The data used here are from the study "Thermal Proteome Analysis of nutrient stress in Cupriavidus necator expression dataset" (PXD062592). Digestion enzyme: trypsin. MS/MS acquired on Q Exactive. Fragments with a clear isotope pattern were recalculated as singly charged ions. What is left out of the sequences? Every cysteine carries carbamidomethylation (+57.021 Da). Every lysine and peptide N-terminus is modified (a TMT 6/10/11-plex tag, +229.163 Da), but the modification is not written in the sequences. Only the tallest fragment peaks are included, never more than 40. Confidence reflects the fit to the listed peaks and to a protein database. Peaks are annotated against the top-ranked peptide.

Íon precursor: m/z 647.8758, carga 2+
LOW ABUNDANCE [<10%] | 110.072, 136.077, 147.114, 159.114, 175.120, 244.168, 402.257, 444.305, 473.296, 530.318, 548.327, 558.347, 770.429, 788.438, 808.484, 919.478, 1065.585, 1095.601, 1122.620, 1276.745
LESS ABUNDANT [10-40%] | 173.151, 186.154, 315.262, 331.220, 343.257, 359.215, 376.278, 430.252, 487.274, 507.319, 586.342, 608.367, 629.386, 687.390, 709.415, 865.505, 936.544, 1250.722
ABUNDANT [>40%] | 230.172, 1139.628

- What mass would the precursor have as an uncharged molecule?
  1293.737 Da, obtained as 2 × (m/z − 1.00728).

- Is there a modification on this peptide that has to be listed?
  None.

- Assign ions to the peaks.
  y1 = 376.28, y2 = 507.32, y3 = 608.37, y4 = 709.42, y5 = 808.48, y6 = 865.51, y7 = 936.54, b1 = 359.22, b2 = 430.25, b3 = 487.27, b4 = 586.34, b5 = 687.39, b6 = 788.44, b7 = 919.48, b6-H2O = 770.43, a1 = 331.22, a2 = 402.26, a4 = 558.35, tag ion = 230.17

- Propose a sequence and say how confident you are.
  EAGVTTMK
Estimated confidence: near certain, 99%
Lower-ranked matches: nothing close